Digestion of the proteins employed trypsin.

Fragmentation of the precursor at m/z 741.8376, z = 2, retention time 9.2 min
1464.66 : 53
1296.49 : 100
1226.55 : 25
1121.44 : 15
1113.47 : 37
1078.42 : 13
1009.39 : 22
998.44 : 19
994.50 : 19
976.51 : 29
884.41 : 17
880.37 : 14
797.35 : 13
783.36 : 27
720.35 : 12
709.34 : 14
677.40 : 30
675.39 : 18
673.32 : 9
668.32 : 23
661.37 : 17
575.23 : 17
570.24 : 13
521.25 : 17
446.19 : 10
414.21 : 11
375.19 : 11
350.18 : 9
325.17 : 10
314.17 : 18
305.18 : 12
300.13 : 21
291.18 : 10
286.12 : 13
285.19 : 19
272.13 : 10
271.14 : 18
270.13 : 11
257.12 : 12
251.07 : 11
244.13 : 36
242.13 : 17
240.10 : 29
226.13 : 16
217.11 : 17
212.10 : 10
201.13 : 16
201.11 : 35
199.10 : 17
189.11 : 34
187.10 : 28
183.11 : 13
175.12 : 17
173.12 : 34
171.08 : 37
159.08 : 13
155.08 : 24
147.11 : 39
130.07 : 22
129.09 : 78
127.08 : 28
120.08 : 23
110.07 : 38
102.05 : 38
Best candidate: QQIDNTDFSESAK
Assignment confidence: 99%
Modifications: none; Chemical formula: C61H95N17O26; Theoretical neutral mass: 1481.6634 Da; Bond coverage: 8 of 12; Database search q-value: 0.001; Neutral mass: 1481.661 Da
Peak assignments:
* 102.05 = Imm-E
* 120.08 = Imm-F
* 240.10 = b2-NH3
* 257.12 = b2
* 305.18 = y3
* 521.25 = y5
* 668.32 = y6
* 783.36 = y7
* 797.35 = b7-H2O
* 884.41 = y8
* 998.44 = y9
* 1113.47 = y10
* 1226.55 = y11